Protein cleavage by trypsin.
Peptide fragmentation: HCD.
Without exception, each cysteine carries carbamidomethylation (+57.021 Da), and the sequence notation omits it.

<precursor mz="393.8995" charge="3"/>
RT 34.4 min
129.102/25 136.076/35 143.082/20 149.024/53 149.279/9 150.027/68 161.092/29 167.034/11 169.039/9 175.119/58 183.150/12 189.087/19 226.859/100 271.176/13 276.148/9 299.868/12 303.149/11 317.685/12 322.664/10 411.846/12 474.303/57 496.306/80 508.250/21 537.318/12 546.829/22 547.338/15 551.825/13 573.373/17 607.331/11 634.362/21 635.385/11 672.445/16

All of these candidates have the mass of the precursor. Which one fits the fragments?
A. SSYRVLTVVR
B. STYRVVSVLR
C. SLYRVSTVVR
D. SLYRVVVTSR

B fits best. Matches among the b and y ions: 3 for A, 8 for B, 3 for C and 2 for D.

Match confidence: high
Labelled peaks: 175.119 is y1, 474.303 is y4, 573.373 is y5, 672.445 is y6, 496.306 is y8^2, 546.829 is y9^2, 189.087 is b2, 508.250 is b4, 271.176 is y2-NH3, 161.092 is a2, 136.076 is Imm-Y